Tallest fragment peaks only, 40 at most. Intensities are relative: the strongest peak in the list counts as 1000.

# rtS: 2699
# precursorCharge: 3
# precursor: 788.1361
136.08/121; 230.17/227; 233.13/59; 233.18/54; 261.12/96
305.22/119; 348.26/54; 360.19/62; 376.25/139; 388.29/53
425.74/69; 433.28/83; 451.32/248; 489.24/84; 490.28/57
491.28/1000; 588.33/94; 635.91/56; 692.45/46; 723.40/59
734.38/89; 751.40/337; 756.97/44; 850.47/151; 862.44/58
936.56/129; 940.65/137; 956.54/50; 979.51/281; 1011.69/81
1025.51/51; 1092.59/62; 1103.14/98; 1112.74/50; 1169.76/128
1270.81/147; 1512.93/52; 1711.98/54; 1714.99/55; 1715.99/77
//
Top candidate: (+304.21)-ADPYVEITGTAGK(+304.21)K(+304.21), 99%
PTMs: a TMTpro tag on the N-terminus, a TMTpro tag on K13 and a TMTpro tag on K14
Molecular formula: C88[13C]21H179N19[15N]6O31
Theoretical neutral mass: 2361.3725 Da
Error: +5.9 ppm
Bond coverage: 12 of 13
Source protein: Deoxynucleoside triphosphate triphosphohydrolase SAMHD1 (Samhd1, Q60710)
Protein's organism: Mus musculus
Neutral mass: 2361.386 Da
Order not fixed by the main ion series: G12-K13
Labelled peaks: y1 (451.32), y3 (940.65), y4 (1011.69), y5 (1112.74), y6 (1169.76), y7 (1270.81), y7^2 (635.91), y8^2 (692.45), y9 (1512.93), y9^2 (756.97), y12^2 (936.56), b1 (376.25), b2 (491.28), b3 (588.33), b4 (751.40), b5 (850.47), b6 (979.51), b7 (1092.59), b13^2 (956.54), a1 (348.26), a4 (723.40), internal PY-28 (233.13), internal PY (261.12), internal PYV (360.19), internal PYVE (489.24), Y immonium (136.08), cleaved tag (305.22)

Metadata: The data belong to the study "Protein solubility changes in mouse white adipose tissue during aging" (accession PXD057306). Species: Mus musculus. Sample details: run type: fraction series; material: white adipose tissue; fraction: basic pH reverse phase fraction 34. Protein digestion was performed with trypsin. Recorded with HCD fragmentation (instrument: Q Exactive HF).